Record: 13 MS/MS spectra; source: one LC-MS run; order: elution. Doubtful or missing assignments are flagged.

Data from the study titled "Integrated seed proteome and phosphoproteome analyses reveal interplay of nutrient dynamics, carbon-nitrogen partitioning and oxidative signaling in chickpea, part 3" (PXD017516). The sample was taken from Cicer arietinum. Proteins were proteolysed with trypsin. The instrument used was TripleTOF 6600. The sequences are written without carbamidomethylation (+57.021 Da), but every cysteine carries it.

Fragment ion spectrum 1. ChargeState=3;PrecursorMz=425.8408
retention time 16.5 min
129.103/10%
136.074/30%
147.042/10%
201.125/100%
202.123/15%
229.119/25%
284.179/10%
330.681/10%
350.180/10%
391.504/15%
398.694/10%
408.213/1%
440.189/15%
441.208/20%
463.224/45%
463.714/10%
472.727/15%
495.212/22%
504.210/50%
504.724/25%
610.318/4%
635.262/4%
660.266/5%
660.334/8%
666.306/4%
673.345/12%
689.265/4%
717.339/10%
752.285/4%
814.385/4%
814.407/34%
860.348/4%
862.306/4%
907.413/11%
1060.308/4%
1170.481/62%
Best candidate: no peptide assigned

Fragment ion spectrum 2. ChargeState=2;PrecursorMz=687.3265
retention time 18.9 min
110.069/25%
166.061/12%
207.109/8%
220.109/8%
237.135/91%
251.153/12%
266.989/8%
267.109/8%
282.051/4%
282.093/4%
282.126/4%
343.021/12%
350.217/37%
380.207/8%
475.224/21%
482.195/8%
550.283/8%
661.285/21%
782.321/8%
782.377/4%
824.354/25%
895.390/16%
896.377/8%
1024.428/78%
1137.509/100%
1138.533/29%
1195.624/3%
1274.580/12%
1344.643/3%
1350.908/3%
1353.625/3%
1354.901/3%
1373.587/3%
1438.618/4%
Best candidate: VHIEAYGEGNER [0.99]
Assignments:
y4	475.22
y6	661.29
y7	824.35
y8	895.39
y9	1024.43
y10	1137.51
y11	1274.58
b2	237.14
b3	350.22
imm(H)	110.07

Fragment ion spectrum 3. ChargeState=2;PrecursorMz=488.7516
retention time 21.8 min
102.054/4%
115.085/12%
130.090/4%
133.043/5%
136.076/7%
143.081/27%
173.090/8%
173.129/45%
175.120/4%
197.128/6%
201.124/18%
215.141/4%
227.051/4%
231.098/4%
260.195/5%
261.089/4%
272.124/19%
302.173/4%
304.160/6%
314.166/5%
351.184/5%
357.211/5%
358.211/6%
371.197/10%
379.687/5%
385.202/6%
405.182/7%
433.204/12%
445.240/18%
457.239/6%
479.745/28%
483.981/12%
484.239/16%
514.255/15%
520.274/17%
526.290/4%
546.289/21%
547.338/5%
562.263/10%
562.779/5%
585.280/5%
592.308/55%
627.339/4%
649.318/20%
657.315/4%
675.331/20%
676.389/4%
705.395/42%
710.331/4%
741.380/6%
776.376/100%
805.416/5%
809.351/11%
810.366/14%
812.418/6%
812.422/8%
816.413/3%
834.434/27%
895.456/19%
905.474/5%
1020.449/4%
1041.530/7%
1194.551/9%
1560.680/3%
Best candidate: SLTELEER [0.98]
Assignments:
y1	175.12
y2	304.16
y3	433.20
y4	546.29
y5	675.33
y6	776.38
y7^2	445.24
b2	201.12
b3	302.17
y5-H2O	657.32
y6-H2O^2	379.69
b5-H2O	526.29
a2	173.13
precursor-H2O^2	479.75
imm(E)	102.05

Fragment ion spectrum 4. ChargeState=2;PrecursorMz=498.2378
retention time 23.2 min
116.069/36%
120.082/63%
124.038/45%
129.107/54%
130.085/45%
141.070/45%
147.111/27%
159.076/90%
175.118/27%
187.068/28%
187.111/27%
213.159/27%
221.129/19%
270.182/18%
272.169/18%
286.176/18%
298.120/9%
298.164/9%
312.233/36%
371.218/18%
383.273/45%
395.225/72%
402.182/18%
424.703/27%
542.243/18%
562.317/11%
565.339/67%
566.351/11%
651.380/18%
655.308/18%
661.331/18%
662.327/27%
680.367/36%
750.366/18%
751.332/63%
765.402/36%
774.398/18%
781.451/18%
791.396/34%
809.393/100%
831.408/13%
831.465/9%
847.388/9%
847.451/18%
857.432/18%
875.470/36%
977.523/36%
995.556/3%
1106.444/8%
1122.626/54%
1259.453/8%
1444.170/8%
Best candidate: GEEDGLFTK [0.75]; alternatively anything else [0.25]
Assignments:
y1	147.11
y3	395.23
y5	565.34
y6	680.37
y7	809.39
b2	187.07
y1-NH3	130.09
y7-H2O	791.40
a2	159.08
imm(F)	120.08

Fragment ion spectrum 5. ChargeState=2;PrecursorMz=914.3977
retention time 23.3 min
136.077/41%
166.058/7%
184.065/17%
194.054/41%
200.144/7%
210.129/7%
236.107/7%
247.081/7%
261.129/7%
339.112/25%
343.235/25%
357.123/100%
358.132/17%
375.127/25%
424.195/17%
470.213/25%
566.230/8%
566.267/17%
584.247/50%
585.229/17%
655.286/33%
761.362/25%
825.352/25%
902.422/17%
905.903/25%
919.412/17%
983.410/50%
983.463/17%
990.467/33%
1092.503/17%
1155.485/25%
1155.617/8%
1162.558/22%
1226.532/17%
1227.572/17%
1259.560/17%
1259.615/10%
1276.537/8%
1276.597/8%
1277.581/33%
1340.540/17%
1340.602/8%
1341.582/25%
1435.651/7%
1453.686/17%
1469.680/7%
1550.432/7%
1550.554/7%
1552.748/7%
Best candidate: unknown

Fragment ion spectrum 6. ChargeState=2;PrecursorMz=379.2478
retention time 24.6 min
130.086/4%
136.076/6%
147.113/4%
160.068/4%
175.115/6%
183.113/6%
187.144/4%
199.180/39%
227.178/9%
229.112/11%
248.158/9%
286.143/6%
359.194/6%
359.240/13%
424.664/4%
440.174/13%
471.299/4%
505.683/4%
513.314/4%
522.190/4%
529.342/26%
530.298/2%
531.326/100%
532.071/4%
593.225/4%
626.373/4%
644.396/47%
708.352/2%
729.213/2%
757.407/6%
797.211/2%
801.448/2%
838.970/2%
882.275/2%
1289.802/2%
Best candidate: unknown

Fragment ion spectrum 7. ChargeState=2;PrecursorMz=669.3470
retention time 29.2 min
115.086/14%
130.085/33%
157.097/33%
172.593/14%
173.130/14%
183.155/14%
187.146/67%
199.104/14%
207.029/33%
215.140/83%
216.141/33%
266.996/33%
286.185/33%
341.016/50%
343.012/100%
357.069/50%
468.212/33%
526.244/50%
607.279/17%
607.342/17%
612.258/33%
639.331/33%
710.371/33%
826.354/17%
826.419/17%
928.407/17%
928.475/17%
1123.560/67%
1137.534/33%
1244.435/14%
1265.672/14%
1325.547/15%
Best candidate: not identified

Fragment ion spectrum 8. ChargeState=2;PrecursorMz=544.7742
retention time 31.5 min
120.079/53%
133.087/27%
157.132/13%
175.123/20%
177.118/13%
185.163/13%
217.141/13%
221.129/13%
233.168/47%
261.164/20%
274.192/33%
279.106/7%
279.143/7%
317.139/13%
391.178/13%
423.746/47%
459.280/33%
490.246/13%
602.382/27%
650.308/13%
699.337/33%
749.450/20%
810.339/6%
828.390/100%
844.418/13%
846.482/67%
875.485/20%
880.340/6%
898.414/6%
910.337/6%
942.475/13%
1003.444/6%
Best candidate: FIEFYDVR [0.40]; alternatively anything else [0.60]
Assignments:
y2	274.19
y5	699.34
y6	828.39
b2	261.16
a2	233.17
imm(F)	120.08

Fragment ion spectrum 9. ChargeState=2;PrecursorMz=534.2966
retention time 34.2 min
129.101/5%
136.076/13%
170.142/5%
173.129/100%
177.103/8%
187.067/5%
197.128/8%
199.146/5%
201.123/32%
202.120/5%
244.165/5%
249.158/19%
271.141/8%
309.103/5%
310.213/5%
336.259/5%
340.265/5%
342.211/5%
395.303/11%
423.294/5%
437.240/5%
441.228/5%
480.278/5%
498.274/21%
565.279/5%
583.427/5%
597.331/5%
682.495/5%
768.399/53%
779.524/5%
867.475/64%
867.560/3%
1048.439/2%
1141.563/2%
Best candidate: none found

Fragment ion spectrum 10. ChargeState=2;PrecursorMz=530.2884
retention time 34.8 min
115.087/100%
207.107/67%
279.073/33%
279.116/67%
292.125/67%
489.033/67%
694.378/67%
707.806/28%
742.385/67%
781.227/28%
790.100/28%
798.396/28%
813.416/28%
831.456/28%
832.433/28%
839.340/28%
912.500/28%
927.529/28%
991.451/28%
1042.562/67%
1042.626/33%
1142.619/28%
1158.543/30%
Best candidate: none found

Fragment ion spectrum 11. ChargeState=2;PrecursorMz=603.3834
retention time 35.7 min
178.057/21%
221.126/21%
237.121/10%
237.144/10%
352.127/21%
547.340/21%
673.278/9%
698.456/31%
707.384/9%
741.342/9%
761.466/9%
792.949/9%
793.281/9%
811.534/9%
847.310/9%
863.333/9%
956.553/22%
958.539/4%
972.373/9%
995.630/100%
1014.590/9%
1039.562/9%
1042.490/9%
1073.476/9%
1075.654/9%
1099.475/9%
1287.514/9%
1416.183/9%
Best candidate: LPPSLLSLPIR [0.80]; alternatively anything else [0.20]
Assignments:
y6	698.46
y7	811.53
y9	995.63
y10-NH3	1075.65

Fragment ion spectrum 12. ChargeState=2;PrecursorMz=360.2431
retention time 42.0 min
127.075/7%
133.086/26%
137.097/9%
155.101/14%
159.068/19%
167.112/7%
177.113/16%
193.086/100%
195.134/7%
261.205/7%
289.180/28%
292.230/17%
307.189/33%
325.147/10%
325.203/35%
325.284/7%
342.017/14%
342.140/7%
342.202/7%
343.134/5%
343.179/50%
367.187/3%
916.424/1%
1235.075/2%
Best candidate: no reliable match

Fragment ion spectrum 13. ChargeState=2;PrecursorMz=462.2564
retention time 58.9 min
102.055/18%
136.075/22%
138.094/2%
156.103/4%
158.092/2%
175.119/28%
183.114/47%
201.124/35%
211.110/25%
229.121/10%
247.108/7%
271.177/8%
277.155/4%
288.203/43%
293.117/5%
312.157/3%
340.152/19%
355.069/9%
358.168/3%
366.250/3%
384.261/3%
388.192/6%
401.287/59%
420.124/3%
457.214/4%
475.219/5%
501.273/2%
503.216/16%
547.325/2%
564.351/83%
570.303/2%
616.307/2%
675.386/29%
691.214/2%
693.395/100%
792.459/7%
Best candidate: unknown